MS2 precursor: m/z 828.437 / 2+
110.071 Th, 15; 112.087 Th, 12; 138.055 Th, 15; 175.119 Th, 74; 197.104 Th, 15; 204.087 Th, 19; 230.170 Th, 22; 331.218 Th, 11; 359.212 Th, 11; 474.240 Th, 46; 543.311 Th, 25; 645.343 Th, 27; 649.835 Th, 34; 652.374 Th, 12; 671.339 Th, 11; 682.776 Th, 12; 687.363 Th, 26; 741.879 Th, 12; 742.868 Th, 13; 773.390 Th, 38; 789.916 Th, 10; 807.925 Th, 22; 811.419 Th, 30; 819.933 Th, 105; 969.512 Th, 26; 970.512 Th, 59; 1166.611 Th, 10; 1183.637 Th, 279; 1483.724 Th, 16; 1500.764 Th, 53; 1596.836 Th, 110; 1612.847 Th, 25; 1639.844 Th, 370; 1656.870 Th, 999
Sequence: (tmt)-EDGRPVPSGTQQR 90%
Elemental formula: C65[13C]4H115N22[15N]O24 | Explained intensity: 10% | Bonds covered: 5 of 12 | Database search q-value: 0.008 | Precursor neutral mass: 1654.859 Da | Residues whose order the peaks leave open: G3-R4, P5-V6, P7-Q12
Assignments: imm. R-NH3 (112.087) | y1 (175.119) | cleaved tag (230.170) | a1 (331.218) | b1 (359.212) | b2 (474.240) | b4 (687.363) | y7 (773.390) | y9 (969.512)

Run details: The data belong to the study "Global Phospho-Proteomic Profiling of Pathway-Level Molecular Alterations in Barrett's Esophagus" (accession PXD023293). Source organism: Homo sapiens. Conditions of this sample: material: esophageal biopsy; multiplexed: Barrett's esophagus, paired adjacent normal and non-Barrett's control biopsies. The proteins were cleaved with trypsin. Note that the instrument was Q Exactive HF-X. Multiply charged fragments may be listed at their singly charged m/z, since the data were charge-deconvoluted.